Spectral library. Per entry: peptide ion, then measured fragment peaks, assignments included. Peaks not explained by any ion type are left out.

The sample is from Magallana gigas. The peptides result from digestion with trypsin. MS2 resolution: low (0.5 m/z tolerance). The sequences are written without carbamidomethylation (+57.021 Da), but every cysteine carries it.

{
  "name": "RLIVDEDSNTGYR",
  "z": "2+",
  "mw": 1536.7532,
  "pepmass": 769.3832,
  "mass": [579.20, 580.31, 597.31, 598.29, 697.30, 698.31, 812.33, 813.48, 824.38, 841.41, 842.40, 923.27, 941.29, 942.31, 1183.45, 1184.44, 1200.52],
  "height": [5, 12, 100, 32, 60, 22, 7, 5, 5, 48, 22, 6, 49, 19, 30, 13, 5],
  "assignment": ["b(5)-18", "b(5)-17", "b(5)", "b(5)+i", "y(6)", "y(6)+i", "y(7)", "y(7)+i", "b(7)-17", "b(7)", "b(7)+i", "y(8)-18", "y(8)", "y(8)+i", "b(11)-17", "b(11)-17+i", "b(11)"]
}
Match confidence: 99%

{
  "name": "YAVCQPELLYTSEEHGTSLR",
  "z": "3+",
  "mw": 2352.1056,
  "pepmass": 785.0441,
  "mass": [235.17, 494.30, 533.33, 622.37, 623.35, 640.27, 674.23, 707.43, 753.56, 799.52, 866.71, 921.88, 930.70, 1010.75, 1060.27],
  "height": [2, 3, 4, 7, 2, 4, 11, 42, 4, 3, 100, 12, 29, 66, 32],
  "assignment": ["b(2)", "b(4)", "y(5)", "b(5)", "b(5)+i", "y(11)^2", "y(17)^3", "y(18)^3", "y(13)^2", "y(7)", "y(15)^2", "y(16)-18^2 or y(16)-17^2", "y(16)^2 or b(16)-18^2", "y(17)^2", "y(18)^2"]
}
Match confidence: 99%

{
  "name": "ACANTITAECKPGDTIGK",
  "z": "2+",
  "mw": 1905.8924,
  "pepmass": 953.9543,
  "mass": [418.27, 500.24, 518.22, 590.27, 613.28, 631.17, 638.91, 687.31, 688.35, 715.29, 732.35, 785.32, 786.36, 787.33, 803.09, 815.44, 816.48, 838.56, 914.36, 918.59, 945.12, 975.41, 976.43, 1074.41, 1075.42, 1086.51, 1092.33, 1104.46, 1105.46, 1157.51, 1175.49, 1176.53, 1220.47, 1221.50, 1258.57, 1259.69, 1276.57, 1277.57, 1389.68, 1390.69, 1489.62, 1703.76, 1704.79],
  "height": [13, 5, 6, 5, 14, 8, 4, 73, 22, 13, 4, 8, 12, 4, 22, 18, 5, 33, 9, 8, 56, 28, 13, 8, 11, 12, 4, 33, 18, 7, 42, 24, 13, 8, 8, 7, 100, 57, 18, 15, 29, 10, 10],
  "assignment": ["y(4)", "b(5)-18", "b(5)", "y(6)", "b(6)-18", "b(6)", "y(12)^2", "y(7)", "y(7)+i", "b(7)-17", "b(7)", "b(8)-18", "b(8)-17", "b(8)-17+i", "y(15)^2", "y(8)", "y(8)+i", "y(16)^2", "b(9)-18", "y(17)^2", "prec-18^2", "y(9)", "y(9)+i", "b(10)-18", "b(10)-17", "y(10)-18", "b(10)", "y(10)", "y(10)+i", "y(11)-18", "y(11)", "y(11)+i", "b(11)", "b(11)+i", "y(12)-18", "y(12)-18+i", "y(12)", "y(12)+i", "y(13)", "y(13)+i", "b(14)", "b(16)", "b(16)+i"]
}
Match confidence: 99%

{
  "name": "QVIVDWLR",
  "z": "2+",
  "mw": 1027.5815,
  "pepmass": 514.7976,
  "mass": [288.34, 324.34, 401.31, 423.37, 474.38, 505.87, 538.33, 589.35, 590.36, 688.44, 689.40, 724.33, 801.48],
  "height": [3, 3, 3, 6, 5, 100, 3, 16, 2, 8, 1, 3, 6],
  "assignment": ["y(2)", "b(3)-17", "y(6)^2", "b(4)-17", "y(3)", "prec-18^2", "b(5)-17", "y(4)", "y(4)+i", "y(5)", "y(5)+i", "b(6)-17", "y(6)"]
}
Match confidence: 99%

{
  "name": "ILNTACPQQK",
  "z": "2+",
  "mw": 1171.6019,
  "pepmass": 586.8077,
  "mass": [199.15, 227.13, 275.21, 341.26, 442.28, 464.88, 473.77, 495.31, 500.22, 501.36, 513.30, 514.29, 577.61, 655.30, 656.33, 660.28, 661.24, 673.18, 674.28, 731.37, 732.32, 832.35, 833.45, 898.43, 899.49, 928.34, 946.40, 947.36, 1026.41, 1027.52],
  "height": [8, 11, 4, 10, 10, 28, 31, 13, 46, 18, 32, 6, 100, 9, 14, 66, 18, 20, 3, 33, 10, 20, 6, 8, 4, 4, 43, 22, 13, 5],
  "assignment": ["a(2)", "b(2)", "y(2)", "b(3)", "b(4)", "y(8)-18^2", "y(8)^2", "b(5)-18", "y(4)", "y(4)+i", "b(5)", "b(5)+i", "prec-18^2", "b(6)-18", "b(6)-17", "y(5)", "y(5)+i", "b(6)", "b(6)+i", "y(6)", "y(6)+i", "y(7)", "y(7)+i", "b(8)", "b(8)+i", "y(8)-18", "y(8)", "y(8)+i", "b(9)", "b(9)+i"]
}
Match confidence: 99%